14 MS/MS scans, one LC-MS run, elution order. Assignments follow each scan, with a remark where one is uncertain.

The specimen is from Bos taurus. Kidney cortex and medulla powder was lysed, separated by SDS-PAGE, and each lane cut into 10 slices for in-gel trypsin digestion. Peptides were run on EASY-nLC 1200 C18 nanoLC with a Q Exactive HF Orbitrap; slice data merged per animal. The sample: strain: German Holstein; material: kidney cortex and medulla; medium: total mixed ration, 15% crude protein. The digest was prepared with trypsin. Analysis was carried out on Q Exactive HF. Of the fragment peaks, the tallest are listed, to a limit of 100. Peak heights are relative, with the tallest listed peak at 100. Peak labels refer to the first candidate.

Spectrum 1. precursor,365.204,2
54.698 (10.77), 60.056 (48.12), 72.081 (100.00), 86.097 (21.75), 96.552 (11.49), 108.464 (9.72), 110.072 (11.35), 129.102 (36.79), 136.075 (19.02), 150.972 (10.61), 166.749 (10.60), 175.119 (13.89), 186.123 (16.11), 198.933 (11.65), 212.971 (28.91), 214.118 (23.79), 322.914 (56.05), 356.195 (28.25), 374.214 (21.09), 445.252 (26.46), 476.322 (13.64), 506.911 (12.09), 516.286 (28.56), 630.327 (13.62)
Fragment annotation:
mz,ion
72.081,V immonium
175.119,y(1)
186.123,a(2)
214.118,b(2)
356.195,b(4)
374.214,y(3)
445.252,y(4)
516.286,y(5)
630.327,y(6)
Potential peptides: {"VNAAAQR": "good"}
Bond coverage: 5 of 6; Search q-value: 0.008; Protein: Alanine--glyoxylate aminotransferase 2, mitochondrial (AGXT2, Q17QF0); Observed mass: 728.393 Da; Stretches of unproven order: A5-Q6

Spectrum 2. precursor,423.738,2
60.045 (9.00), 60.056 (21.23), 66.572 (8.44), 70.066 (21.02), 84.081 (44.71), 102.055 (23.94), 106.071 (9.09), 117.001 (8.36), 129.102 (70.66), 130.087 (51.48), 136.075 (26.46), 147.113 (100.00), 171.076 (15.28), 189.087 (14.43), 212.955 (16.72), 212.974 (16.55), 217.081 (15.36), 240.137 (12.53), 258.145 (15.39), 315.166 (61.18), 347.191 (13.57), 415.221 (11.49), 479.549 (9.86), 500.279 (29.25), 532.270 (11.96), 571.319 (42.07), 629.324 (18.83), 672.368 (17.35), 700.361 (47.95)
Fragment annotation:
mz,ion
84.081,K-NH3 immonium
102.055,E immonium
129.102,y(1)-H2O
130.087,y(1)-NH3
147.113,y(1)
258.145,y(2)-H2O
347.191,y(3)
415.221,precursor-NH3^2
500.279,b(4)
571.319,b(5)
672.368,a(6)
700.361,b(6)
Potential peptides: {"RITEAEK": "speculative"}
Observed mass: 845.461 Da

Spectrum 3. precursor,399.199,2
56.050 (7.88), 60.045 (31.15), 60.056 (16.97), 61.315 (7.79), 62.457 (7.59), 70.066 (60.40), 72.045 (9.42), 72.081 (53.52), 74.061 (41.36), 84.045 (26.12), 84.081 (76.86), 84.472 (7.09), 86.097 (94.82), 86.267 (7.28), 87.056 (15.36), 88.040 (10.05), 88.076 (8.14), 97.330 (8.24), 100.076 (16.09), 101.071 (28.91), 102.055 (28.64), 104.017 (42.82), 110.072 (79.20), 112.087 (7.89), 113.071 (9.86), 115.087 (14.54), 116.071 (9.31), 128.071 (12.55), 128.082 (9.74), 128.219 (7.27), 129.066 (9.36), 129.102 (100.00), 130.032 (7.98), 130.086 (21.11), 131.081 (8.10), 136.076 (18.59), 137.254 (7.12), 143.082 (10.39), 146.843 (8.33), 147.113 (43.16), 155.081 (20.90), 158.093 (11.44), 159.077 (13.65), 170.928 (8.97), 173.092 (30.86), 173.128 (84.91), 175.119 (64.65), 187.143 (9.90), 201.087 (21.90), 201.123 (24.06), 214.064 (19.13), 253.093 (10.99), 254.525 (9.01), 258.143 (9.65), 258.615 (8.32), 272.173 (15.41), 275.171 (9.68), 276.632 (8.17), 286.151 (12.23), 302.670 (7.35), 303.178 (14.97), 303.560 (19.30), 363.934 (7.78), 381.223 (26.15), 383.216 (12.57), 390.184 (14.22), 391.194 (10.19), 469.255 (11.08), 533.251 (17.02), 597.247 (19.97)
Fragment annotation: none made
Potential peptides: unassigned
Observed mass: 796.383 Da

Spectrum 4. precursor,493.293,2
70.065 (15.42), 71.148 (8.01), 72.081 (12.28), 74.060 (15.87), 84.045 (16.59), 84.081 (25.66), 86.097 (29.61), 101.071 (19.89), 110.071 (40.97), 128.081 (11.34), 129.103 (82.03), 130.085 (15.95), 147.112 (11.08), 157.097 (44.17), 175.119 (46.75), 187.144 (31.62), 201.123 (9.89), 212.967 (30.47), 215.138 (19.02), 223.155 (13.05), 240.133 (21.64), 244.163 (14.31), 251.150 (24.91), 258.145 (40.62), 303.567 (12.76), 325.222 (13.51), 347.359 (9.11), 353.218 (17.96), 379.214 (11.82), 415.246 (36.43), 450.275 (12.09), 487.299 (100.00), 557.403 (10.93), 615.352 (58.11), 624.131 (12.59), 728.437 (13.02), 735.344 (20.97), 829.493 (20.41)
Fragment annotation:
mz,ion
70.065,P immonium
72.081,V immonium
74.060,T immonium
84.045,Q-NH3 immonium
84.081,K-NH3 immonium
86.097,L/I immonium
101.071,Q immonium
129.103,a(2)
157.097,b(2)
175.119,y(1)
187.144,int TI-CO
201.123,int VT
215.138,int TI
240.133,b(3)-H2O
258.145,b(3)
353.218,b(4)-H2O
415.246,y(7)^2
487.299,y(4)
615.352,y(5)
728.437,y(6)
829.493,y(7)
Potential peptides: {"GVTIQPSKR": "good"}
Bond coverage: 5 of 8; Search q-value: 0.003; Protein: Large ribosomal subunit protein uL15m (MRPL15, Q0VC21); Observed mass: 984.571 Da; Stretches of unproven order: G1-V2, P6-K8

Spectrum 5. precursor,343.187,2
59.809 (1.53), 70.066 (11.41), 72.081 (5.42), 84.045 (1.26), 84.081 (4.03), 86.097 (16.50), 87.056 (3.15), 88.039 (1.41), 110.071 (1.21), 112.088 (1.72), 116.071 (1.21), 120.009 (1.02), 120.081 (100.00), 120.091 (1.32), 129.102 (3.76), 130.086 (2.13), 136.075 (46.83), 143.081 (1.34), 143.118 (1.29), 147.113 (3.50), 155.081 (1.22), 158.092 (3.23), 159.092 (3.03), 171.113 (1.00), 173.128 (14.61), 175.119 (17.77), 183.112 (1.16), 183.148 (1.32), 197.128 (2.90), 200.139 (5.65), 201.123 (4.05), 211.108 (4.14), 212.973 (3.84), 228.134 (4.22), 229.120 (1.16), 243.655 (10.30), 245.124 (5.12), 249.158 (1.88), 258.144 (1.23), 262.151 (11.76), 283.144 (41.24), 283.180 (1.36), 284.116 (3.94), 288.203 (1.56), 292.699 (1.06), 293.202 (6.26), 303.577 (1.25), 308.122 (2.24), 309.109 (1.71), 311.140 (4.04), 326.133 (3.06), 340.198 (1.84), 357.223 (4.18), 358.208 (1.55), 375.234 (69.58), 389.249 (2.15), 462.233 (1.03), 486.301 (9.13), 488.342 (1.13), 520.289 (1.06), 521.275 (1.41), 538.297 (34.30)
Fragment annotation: none made
Potential peptides: unknown
Observed mass: 684.359 Da

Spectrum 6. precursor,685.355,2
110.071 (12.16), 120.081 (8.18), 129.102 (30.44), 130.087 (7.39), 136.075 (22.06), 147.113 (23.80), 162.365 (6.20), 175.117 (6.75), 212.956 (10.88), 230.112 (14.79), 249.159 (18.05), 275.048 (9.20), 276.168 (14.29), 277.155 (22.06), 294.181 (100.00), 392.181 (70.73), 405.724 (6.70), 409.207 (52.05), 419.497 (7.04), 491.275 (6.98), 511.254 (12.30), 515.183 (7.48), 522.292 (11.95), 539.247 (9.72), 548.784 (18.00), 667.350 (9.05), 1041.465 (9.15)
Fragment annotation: none made
Potential peptides: no peptide assigned
Observed mass: 1368.695 Da

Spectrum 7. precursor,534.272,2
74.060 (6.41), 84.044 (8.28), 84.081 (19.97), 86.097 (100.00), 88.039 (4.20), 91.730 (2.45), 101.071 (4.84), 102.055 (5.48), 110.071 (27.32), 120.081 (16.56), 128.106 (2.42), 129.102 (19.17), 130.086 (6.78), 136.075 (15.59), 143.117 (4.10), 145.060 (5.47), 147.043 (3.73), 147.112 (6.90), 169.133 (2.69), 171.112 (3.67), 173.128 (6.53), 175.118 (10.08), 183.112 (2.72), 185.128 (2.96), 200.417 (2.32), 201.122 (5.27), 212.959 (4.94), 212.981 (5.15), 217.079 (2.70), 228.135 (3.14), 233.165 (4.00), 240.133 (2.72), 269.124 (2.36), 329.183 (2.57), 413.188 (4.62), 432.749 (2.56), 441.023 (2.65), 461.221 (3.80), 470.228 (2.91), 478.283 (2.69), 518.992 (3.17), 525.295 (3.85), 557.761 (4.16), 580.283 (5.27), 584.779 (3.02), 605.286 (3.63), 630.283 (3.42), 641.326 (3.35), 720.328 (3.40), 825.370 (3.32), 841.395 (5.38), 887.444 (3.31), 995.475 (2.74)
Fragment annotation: none made
Potential peptides: unknown
Observed mass: 1066.529 Da

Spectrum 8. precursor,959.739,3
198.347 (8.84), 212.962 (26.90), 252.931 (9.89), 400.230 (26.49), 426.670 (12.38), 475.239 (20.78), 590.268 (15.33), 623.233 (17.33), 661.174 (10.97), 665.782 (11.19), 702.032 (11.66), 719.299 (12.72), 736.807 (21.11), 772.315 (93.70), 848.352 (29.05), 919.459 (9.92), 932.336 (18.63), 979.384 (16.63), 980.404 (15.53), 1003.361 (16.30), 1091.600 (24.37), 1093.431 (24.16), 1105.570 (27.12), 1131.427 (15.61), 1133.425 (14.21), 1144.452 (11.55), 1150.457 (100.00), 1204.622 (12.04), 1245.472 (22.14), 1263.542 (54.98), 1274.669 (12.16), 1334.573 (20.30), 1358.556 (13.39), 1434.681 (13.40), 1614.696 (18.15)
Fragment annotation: none made
Potential peptides: no peptide assigned
Observed mass: 2876.195 Da

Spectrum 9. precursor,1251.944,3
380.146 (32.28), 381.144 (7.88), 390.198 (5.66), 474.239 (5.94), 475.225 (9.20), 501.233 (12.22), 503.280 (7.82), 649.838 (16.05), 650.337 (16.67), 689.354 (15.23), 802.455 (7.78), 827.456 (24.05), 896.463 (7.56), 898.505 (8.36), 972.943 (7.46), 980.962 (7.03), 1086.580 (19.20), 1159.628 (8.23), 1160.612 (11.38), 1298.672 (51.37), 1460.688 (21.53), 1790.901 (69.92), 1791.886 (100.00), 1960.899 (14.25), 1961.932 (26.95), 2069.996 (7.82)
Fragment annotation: none made
Potential peptides: unknown
Observed mass: 3752.810 Da

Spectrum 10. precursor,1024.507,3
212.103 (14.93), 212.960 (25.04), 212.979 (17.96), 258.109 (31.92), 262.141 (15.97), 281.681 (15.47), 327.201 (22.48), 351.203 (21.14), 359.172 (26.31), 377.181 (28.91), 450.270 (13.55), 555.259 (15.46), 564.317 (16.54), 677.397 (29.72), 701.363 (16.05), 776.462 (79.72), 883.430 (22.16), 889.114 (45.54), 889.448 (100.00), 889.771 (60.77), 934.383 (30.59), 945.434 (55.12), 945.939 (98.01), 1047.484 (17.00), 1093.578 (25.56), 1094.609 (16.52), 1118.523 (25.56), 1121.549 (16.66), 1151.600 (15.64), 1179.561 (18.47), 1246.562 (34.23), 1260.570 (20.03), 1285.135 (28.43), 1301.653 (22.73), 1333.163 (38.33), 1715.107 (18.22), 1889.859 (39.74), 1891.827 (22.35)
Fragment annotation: none made
Potential peptides: no peptide assigned
Observed mass: 3070.499 Da

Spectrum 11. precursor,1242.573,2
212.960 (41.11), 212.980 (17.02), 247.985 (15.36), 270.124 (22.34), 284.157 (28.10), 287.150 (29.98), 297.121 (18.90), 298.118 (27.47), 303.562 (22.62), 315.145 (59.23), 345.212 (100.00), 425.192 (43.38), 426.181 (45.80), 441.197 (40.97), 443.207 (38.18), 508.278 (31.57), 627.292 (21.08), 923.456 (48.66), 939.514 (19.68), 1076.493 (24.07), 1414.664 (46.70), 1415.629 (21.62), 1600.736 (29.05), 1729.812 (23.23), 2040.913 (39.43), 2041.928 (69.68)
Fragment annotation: none made
Potential peptides: unknown
Observed mass: 2483.131 Da

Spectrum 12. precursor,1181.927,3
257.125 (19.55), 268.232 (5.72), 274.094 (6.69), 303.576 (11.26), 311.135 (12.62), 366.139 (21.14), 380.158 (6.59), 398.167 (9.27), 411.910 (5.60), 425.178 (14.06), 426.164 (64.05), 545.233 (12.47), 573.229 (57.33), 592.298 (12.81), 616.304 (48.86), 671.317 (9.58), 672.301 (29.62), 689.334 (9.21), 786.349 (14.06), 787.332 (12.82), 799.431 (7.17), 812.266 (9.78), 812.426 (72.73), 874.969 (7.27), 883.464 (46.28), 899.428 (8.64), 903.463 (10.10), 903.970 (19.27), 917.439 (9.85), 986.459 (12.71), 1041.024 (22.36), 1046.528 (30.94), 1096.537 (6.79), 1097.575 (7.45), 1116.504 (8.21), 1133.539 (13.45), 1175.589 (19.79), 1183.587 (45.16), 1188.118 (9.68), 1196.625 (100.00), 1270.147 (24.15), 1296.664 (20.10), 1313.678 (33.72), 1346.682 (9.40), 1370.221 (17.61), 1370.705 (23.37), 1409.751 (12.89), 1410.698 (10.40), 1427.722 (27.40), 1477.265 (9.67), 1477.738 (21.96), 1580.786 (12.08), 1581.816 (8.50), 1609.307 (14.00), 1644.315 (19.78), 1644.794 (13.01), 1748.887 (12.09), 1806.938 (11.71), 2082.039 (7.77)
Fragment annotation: none made
Potential peptides: no peptide assigned
Observed mass: 3542.759 Da
A peptide near this m/z would explain some peaks: QQADFVDLSFPTISSTGPNGAIIHYAPVPETNR/3 at m/z 1181.59, with b(2) 257.125, y(5) 616.304, y(7) 812.426, y(8) 883.464, b(8) 917.439, y(9) 1046.528, y(10) 1183.587, y(11) 1296.664, y(12) 1409.751

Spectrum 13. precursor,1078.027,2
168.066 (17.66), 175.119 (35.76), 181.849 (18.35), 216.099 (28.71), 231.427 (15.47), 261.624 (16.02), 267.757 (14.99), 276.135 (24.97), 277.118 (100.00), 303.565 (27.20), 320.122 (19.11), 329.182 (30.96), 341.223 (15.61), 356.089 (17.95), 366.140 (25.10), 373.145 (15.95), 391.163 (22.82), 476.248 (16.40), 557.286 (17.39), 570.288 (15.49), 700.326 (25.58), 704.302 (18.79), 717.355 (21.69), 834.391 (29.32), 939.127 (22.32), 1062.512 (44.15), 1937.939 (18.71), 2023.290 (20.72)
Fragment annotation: none made
Potential peptides: unassigned
Observed mass: 2154.039 Da

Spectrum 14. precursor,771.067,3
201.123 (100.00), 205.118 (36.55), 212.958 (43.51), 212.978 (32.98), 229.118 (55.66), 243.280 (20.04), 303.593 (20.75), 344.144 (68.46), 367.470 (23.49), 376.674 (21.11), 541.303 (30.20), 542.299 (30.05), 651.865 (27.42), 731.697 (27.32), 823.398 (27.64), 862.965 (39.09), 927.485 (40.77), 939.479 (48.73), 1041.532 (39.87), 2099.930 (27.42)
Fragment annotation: none made
Potential peptides: none found
Observed mass: 2310.179 Da